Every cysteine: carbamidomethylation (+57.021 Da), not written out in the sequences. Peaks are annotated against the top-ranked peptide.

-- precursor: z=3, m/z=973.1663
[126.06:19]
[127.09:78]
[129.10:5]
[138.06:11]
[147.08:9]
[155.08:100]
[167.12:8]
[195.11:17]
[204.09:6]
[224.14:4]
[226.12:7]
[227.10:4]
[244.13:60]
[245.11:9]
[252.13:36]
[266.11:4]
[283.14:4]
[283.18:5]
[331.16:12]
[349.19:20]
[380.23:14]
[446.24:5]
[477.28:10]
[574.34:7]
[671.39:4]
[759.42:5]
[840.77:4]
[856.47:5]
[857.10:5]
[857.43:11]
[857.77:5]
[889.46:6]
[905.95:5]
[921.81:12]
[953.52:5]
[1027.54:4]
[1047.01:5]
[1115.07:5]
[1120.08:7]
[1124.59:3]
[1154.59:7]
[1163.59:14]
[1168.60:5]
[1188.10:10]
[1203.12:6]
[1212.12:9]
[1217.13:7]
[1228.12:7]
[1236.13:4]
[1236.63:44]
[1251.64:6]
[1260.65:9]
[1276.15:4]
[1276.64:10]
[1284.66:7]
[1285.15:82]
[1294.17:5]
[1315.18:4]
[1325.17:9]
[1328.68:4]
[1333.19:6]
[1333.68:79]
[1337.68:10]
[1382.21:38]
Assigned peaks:
- 147.08: y1
- 244.13: y2
- 331.16: y3
- 857.43: y17²⁺
- 905.95: y18²⁺
- 1047.01: y21²⁺
- 1188.10: y24²⁺
- 1236.63: y25²⁺
- 1285.15: y26²⁺
- 1333.68: y27²⁺
- 889.46: y27³⁺
- 1382.21: y28²⁺
- 921.81: y28³⁺
- 155.08: b2
- 252.13: b3
- 349.19: b4
- 446.24: b5
- 1294.17: b27²⁺
- 1337.68: b28²⁺
- 226.12: y2-H2O
- 227.10: y2-NH3
- 1228.12: y25-NH3²⁺
- 1276.15: y26-H2O²⁺
- 1276.64: y26-NH3²⁺
- 1325.17: y27-NH3²⁺
- 1328.68: b28-H2O²⁺
- 127.09: a2
- 224.14: a3
- 167.12: int(PP-CO)
- 195.11: int(PP)
- 283.14: int(PQG)
- 283.18: int(PGK)
- 380.23: int(PPGK)
- 477.28: int(PPPGK)
- 574.34: int(PPPPGK)
Top hit: GPPPPPPGKPQGPPPQGGRPQ[Deamidated]GPPQGQSPQ
Posterior probability: 0.40
Also possible: GPPPPPPGKPQGPPPQGGRPQGPPQ[Deamidated]GQSPQ (prob. 0.25); GPPPPPPGKPQGPPPQGGRPQGPPQGQ[Deamidated]SPQ (prob. 0.20); GPPPPPPGKPQGPPPQ[Deamidated]GGRPQGPPQGQSPQ (prob. 0.05)
These differ only in where the modification sits.
From protein: Salivary acidic proline-rich phosphoprotein 1/2 (PRH1, P02810)
Protein positions: 137-166
Protein's organism: Homo sapiens
Neutral mass: 2916.477 Da

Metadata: The sample was taken from Homo sapiens. Conditions of this sample: material: stimulated saliva; extract: LysC and trypsin digest; method: nano-LC C18 reversed phase, Q Exactive HF, top12 DDA HCD. The experiment used HCD for fragmentation.